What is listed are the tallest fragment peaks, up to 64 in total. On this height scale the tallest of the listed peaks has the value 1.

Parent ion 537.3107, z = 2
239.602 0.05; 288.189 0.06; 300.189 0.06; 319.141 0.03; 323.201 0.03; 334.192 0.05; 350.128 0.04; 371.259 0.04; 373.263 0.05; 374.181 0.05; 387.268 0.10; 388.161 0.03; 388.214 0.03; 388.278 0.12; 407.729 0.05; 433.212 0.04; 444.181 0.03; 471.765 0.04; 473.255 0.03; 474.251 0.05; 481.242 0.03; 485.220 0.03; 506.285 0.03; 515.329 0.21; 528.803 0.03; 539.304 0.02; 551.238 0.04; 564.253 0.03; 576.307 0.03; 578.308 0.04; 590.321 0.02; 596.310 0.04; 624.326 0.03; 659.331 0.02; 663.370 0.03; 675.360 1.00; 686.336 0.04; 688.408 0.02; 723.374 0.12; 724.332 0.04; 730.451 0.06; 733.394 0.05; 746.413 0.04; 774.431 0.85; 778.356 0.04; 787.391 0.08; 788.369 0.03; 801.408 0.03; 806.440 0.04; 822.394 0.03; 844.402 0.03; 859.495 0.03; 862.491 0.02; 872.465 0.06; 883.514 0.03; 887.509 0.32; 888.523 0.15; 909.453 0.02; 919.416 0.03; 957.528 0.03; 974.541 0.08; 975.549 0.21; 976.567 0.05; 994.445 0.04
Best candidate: VSLVC(+57.02)QIVR, 99%
Explained intensity: 52%
Cleavages seen: 6 of 8
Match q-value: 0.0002
Measured neutral mass: 1072.607 Da
Annotated peaks:
239.602 0.05 ?; 288.189 0.06 ?; 300.189 0.06 b3; 319.141 0.03 ?; 323.201 0.03 ?; 334.192 0.05 ?; 350.128 0.04 ?; 371.259 0.04 ?; 373.263 0.05 ?; 374.181 0.05 ?; 387.268 0.10 y3; 388.161 0.03 VC(+57.02)Q internal; 388.214 0.03 ?; 388.278 0.12 ?; 407.729 0.05 ?; 433.212 0.04 ?; 444.181 0.03 ?; 471.765 0.04 ?; 473.255 0.03 ?; 474.251 0.05 ?; 481.242 0.03 ?; 485.220 0.03 ?; 506.285 0.03 ?; 515.329 0.21 y4; 528.803 0.03 parent-NH3++; 539.304 0.02 ?; 551.238 0.04 ?; 564.253 0.03 ?; 576.307 0.03 ?; 578.308 0.04 ?; 590.321 0.02 ?; 596.310 0.04 ?; 624.326 0.03 ?; 659.331 0.02 ?; 663.370 0.03 ?; 675.360 1.00 y5; 686.336 0.04 ?; 688.408 0.02 ?; 723.374 0.12 ?; 724.332 0.04 ?; 730.451 0.06 ?; 733.394 0.05 ?; 746.413 0.04 ?; 774.431 0.85 y6; 778.356 0.04 ?; 787.391 0.08 ?; 788.369 0.03 ?; 801.408 0.03 ?; 806.440 0.04 ?; 822.394 0.03 ?; 844.402 0.03 ?; 859.495 0.03 ?; 862.491 0.02 ?; 872.465 0.06 ?; 883.514 0.03 ?; 887.509 0.32 y7; 888.523 0.15 ?; 909.453 0.02 ?; 919.416 0.03 ?; 957.528 0.03 y8-NH3; 974.541 0.08 y8; 975.549 0.21 ?; 976.567 0.05 ?; 994.445 0.04 ?

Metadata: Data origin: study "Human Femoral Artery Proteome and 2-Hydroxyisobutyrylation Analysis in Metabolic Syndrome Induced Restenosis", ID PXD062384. Sample organism: Homo sapiens. Proteolytic enzyme: trypsin. Analysis was carried out on timsTOF Pro. Fragments with a clear isotope pattern were recalculated as singly charged ions.